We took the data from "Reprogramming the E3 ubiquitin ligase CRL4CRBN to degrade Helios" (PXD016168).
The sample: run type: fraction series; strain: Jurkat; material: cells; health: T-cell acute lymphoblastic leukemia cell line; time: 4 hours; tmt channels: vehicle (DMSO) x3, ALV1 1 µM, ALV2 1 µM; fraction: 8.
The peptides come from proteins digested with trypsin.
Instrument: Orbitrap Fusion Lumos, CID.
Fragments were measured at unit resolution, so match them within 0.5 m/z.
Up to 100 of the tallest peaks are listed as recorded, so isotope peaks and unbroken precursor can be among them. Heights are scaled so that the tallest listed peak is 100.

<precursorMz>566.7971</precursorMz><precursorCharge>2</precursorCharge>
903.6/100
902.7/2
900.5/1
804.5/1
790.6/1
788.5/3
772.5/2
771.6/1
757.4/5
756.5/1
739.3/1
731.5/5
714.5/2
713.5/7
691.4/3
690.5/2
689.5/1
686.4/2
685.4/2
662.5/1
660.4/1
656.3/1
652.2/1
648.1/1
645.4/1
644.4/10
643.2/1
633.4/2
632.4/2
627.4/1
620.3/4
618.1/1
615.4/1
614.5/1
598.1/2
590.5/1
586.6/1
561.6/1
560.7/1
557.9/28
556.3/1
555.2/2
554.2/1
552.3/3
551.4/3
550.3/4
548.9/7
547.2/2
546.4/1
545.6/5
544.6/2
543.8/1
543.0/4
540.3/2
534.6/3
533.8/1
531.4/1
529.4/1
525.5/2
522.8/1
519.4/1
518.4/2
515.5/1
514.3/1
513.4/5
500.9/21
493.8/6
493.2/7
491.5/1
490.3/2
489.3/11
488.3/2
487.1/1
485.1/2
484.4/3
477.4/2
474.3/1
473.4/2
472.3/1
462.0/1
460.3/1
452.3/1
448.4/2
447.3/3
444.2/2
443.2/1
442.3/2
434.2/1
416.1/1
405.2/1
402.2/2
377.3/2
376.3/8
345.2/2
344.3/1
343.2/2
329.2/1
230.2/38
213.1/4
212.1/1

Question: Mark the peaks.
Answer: y2 +PN 230.2 | y4 +GD 402.2 | y5 +S 489.3 | y6 +M 620.3 | y7 +A 691.4 | b2 +[TMT6plex]-VL 442.3 | b3 +A 513.4 | b4 +M 644.4 | b5 +S 731.5 | b6 +G 788.5 | b7 +D 903.6 | y2-NH3 213.1 | b5-H2O 713.5 | precursor-H2O^2 557.9 | y5 isotope 490.3 | b3 isotope 514.3 | b4 isotope 645.4 | b5-H2O isotope 714.5

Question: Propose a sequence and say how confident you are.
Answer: {"[TMT6plex]-VLAMSGDPN": "very high"}

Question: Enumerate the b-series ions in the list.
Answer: b2, b3, b4, b5, b6 and b7.